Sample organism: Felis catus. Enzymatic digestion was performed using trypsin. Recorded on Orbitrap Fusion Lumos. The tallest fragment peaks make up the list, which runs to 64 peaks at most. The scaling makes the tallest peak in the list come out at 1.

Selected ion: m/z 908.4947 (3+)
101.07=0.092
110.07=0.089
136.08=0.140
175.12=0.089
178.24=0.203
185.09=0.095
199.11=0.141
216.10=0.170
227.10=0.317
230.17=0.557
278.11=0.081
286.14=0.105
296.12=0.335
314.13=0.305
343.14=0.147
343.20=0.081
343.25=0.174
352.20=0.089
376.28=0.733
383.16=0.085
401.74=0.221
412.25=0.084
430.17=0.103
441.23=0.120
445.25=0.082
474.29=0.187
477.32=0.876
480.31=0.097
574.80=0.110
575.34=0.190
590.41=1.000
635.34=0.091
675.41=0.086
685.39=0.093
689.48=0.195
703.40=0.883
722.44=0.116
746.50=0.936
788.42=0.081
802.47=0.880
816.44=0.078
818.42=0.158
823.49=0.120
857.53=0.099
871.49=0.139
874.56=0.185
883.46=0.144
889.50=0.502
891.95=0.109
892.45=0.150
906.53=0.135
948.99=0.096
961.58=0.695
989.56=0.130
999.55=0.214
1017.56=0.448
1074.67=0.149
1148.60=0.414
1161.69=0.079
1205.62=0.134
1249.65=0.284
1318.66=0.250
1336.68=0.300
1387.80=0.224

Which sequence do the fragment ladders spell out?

From precursor m/z 908.4947 and charge 3+, the neutral mass comes to 2722.462 Da.

y fragments, read from the C-terminus, starting with one water and one proton (19.018):
y1 376.28: +357.26 = K(+229.16)
y2 477.32: +101.04 = T
y3 590.41: +113.09 = L/I
y4 689.48: +99.07 = V
y5 746.50: +57.02 = G
y6 874.56: +128.06 = Q
y7 961.58: +87.02 = S
y8 1074.67: +113.09 = L/I
y9 1161.69: +87.02 = S
y11 1387.80: +226.11 = a gap, perhaps E + P
From the last y ion to the whole peptide (MH+): 1335.67 = an unassigned stretch

The b series goes from the N-terminus, and its starting value is a proton (1.007):
b1 343.25: +342.24 = L/I with the terminal +229.16
b2 474.29: +131.04 = M
b3 575.34: +101.05 = T
b4 703.40: +128.06 = Q
b5 802.47: +99.07 = V
b6 889.50: +87.03 = S
b7 1017.56: +128.06 = Q
b8 1148.60: +131.04 = M
b9 1249.65: +101.05 = T
b10 1336.68: +87.03 = S

Together the steps give [TMT6plex]-LMTQVSQMTS<gap 226.11>SLSQGVLTK[TMT6plex], with each open stretch written as its mass. L stands for leucine or isoleucine, which have the same mass.

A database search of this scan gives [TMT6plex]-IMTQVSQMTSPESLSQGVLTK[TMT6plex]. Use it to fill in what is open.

PE accounts for the 226.11 gap (calc. 226.095).
Total: 2722.465 Da calculated, 2722.462 Da from the precursor.

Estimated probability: 0.99
Peak assignments: 101.07 imm(Q), 185.09 int. SP, 199.11 int. PE-28, 216.10 int. SQ, 227.10 int. PE, 230.17 cleaved tag, 286.14 int. TSP, 296.12 int. SPE-18, 314.13 int. SPE, 343.25 b1, 376.28 y1, 474.29 b2, 477.32 y2, 575.34 b3, 590.41 y3, 675.41 a4, 685.39 b4-18, 689.48 y4, 703.40 b4, 746.50 y5, 802.47 b5, 857.53 y6-17, 871.49 b6-18, 874.56 y6, 889.50 b6, 961.58 y7, 989.56 a7, 999.55 b7-18, 1017.56 b7, 1074.67 y8, 1148.60 b8, 1161.69 y9, 1249.65 b9, 1318.66 b10-18, 1336.68 b10, 1387.80 y11